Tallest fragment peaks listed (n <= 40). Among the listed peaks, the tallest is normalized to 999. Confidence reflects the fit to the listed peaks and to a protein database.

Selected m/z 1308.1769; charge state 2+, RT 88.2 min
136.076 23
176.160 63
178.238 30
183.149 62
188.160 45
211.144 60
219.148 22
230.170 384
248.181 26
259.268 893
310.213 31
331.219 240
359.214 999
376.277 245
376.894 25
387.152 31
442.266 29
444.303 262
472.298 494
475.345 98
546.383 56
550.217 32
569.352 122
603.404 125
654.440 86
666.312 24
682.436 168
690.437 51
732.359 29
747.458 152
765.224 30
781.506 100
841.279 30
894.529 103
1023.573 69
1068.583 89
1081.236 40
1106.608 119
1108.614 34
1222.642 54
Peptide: [TMT6plex]-EIPIVGDDYVDM[Oxidation]EFGSGAVK[TMT6plex] [90%]
Modified residues: a TMT 6/10/11-plex tag on the N-terminus, oxidation on M12 and a TMT 6/10/11-plex tag on K20
Formula: C111[13C]8H185N23[15N]2O38S
Precursor error: +5.7 ppm
Protein: Valine--tRNA ligase (valS, Q05873)
Location: 258-277
Organism: Bacillus subtilis
Annotation: 136.076 is Y immonium, 183.149 is int. IP-28, 211.144 is int. IP, 230.170 is intact tag, 310.213 is int. PIV, 331.219 is a1, 359.214 is b1, 376.277 is y1, 387.152 is int. VGDD, 444.303 is a2, 472.298 is b2, 475.345 is y2, 546.383 is y3, 569.352 is b3, 603.404 is y4, 654.440 is a4, 682.436 is b4, 690.437 is y5, 747.458 is y6, 781.506 is b5, 894.529 is y7, 1023.573 is y8, 1068.583 is b8, 1106.608 is y9-64

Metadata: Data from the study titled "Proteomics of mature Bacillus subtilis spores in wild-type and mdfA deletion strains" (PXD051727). Origin (species): Bacillus subtilis PY79. Digestion: trypsin. Instrument of acquisition: Orbitrap Fusion.